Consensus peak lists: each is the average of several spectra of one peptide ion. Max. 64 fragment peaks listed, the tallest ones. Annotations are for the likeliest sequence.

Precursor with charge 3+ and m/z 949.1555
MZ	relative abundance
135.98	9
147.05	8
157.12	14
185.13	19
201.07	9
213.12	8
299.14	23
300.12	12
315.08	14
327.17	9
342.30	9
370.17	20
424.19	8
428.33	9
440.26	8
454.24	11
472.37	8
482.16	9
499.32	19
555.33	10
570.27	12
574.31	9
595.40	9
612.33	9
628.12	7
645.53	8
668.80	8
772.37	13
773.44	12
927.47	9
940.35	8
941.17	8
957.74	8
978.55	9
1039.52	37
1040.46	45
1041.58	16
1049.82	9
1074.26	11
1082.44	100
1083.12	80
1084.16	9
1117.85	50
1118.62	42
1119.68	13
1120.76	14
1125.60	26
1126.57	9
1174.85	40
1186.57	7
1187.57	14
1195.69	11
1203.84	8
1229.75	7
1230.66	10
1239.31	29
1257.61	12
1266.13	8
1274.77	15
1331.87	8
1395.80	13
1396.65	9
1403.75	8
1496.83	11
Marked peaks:
147.05,y1 +K
424.19,y3 +YN
772.37,y7
1039.52,y10 +PGI
1186.57,y11 +F
1257.61,y12 +A
1082.44,y20 2+
1117.85,y21 2+ +A
185.13,b2 +AL
299.14,b3 +N
370.17,b4 +A
499.32,b5 +E
612.33,b6 +L
570.27,y4-NH3
1229.75,y23-H2O 2+
482.16,b5-NH3
595.40,b6-NH3
157.12,a2
342.30,b7 2+ or a4
135.98,immonium Y
Proposed peptide: ALNAELAPITENITHAFPGIGAGYYNK
Confidence in the match: fairly high, 90%
Modified residues: none | Theoretical neutral mass: 2844.4446 Da | Backbone bonds with an ion: 12 of 26 | Organism: Escherichia coli | Stretches of unproven order: A1-L2, P8-H15, P18-I20, G21-Y24, Y25-N26

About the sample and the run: The sample was prepared from Escherichia coli. Ion dissociation was performed by HCD. Expect fragment mass errors of up to 0.5 m/z.